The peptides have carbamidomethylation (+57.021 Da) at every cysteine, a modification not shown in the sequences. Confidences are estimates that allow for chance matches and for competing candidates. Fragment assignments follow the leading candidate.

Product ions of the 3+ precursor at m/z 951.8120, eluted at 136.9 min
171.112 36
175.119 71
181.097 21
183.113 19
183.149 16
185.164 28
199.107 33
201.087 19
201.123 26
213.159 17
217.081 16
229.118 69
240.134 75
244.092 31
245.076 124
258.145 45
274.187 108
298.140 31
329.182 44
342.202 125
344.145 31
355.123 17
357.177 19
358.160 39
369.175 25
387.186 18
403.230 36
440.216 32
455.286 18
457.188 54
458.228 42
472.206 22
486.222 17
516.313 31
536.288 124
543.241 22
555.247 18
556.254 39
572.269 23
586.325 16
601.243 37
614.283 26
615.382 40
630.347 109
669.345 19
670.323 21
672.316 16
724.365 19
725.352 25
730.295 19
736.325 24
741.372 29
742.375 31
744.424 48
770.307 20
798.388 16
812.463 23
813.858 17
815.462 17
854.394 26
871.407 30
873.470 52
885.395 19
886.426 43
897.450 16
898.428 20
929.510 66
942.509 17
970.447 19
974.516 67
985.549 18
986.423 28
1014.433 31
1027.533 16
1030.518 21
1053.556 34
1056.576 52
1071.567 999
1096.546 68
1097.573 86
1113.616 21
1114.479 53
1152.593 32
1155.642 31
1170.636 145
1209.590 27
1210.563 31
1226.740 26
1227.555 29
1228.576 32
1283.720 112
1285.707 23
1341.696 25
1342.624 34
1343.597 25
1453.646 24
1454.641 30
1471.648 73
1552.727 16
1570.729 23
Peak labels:
171.11	internal-VA
175.12	y1
181.10	internal-PT-18
185.16	internal-VL-28
199.11	internal-PT
201.09	internal-AE
201.12	internal-ID-28
213.16	internal-VL
217.08	internal-ED-28
229.12	internal-ID
240.13	b3-18
244.09	internal-EN
245.08	internal-ED
258.15	b3
274.19	y2
329.18	b4
342.20	internal-EVL
344.15	internal-DEV
357.18	internal-DQI
358.16	internal-LED
387.19	internal-SVAE
403.23	y3
440.22	b5-18
458.23	b5
472.21	internal-DQID
486.22	internal-LEDQ
516.31	y4
536.29	y9^2
572.27	b6
615.38	y5
669.35	internal-PTEEVI
724.37	b8-18
725.35	b8-17
742.38	b8
744.42	y6
854.39	b9-17
873.47	y7
974.52	y8
1053.56	y9-18
1071.57	y9
1170.64	y10
1210.56	b12-17
1283.72	y11
1342.62	b13
1453.65	b14-18
1454.64	b14-18+i
1471.65	b14
1570.73	b15
Leading candidate: ASVAENGLEDQIDEVLVPTEEVIEVR
ID confidence: secure, 99%
Mods: none; Molecular formula: C122H201N31O47; Theoretical neutral mass: 2852.4291 Da; Mass error: -5.2 ppm; Explained intensity: 67%; Backbone bonds with an ion: 18 of 25; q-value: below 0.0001; Protein match: Transcription termination/antitermination protein NusG (nusG, Q5LMP7); Species: Ruegeria pomeroyi; Order not fixed by the main ion series: A1-V3, G7-L8, E9-D13

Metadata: Species listed for the study: Alteromonas macleodii and Ruegeria pomeroyi DSS-3. Enzyme used for proteolysis: trypsin. The peptides were measured on Orbitrap Fusion.